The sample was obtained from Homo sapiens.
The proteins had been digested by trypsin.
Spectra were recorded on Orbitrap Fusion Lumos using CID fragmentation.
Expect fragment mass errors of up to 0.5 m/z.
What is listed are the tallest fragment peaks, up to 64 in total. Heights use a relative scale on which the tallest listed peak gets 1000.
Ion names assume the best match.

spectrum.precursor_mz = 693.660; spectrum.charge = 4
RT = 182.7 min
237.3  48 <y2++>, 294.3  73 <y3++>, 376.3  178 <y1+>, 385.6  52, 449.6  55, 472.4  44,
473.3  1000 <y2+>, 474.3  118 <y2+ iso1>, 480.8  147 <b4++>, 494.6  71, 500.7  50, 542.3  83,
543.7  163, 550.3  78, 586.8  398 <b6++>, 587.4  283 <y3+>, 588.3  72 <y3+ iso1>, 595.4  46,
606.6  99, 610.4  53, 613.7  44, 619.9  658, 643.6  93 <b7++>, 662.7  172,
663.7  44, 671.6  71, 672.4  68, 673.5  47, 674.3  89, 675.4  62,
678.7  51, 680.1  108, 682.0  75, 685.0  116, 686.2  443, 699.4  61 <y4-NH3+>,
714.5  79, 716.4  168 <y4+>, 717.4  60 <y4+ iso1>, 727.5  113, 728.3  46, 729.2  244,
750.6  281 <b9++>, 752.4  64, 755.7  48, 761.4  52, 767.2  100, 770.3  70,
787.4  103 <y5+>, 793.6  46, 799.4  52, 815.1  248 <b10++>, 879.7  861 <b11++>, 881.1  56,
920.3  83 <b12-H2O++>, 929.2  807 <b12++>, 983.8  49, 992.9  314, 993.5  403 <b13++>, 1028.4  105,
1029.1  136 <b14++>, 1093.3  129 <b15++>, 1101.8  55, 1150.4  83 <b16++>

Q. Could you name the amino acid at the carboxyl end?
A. Lysine (K)

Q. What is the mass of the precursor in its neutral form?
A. 2770.611 Da, from (m/z − 1.00728) × 4.

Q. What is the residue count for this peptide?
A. Residues: 18.

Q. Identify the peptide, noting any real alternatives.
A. (+229.16)-LIFK(+229.16)PDLTLEEVQAENPK(+229.16)
Assignment confidence: very strong, 99%
Also possible: none close

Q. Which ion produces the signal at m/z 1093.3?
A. m/z 1093.3 is assigned as b15++, that is, the first 15 residues (LIFKPDLTLEEVQAE), charge 2+.

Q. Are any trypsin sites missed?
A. Missed sites: 0.

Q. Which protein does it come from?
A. Beta-1,4-galactosyltransferase 4 (B4GALT4, O60513), residues 90 to 107.